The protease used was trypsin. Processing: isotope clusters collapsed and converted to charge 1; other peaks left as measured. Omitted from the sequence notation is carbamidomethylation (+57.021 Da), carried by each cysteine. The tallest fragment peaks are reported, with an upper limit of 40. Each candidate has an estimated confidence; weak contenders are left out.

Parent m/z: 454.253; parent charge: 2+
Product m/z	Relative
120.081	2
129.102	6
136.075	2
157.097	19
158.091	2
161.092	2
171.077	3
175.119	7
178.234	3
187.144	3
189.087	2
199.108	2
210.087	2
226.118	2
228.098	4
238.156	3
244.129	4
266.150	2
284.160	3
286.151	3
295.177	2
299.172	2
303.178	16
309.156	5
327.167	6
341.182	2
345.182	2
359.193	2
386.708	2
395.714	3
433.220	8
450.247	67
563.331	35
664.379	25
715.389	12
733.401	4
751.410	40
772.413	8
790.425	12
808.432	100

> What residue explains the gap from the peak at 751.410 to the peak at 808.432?
The interval measures 57.022 and matches glycine (G), residue mass 57.021.

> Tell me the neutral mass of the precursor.
906.491 Da. Working: subtract the proton mass 1.00728 from the m/z, then multiply by 2.

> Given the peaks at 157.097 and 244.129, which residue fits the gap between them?
The distance between the peaks is 87.032, which fits the residue mass of serine (S), 87.032.

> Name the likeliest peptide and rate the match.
{"VGSTIFGAR": 0.90}

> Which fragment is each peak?
mz,ion
175.12,y1
303.18,y3
450.25,y4
563.33,y5
664.38,y6
751.41,y7
808.43,y8
157.10,b2
244.13,b3
158.09,y1-NH3
286.15,y3-NH3
433.22,y4-NH3
790.43,y8-H2O
395.71,y8-H2O 2+
226.12,b3-H2O
327.17,b4-H2O
129.10,a2
161.09,int. ST-CO
171.08,int. ST-H2O
189.09,int. ST
359.19,int. GSTI
120.08,Imm-F

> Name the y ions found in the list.
y1, y3, y4, y5, y6, y7 and y8.

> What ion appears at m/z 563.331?
m/z 563.331 is assigned as y5, that is, the last 5 residues (IFGAR), charge 1+.

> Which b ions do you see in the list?
b2 and b3.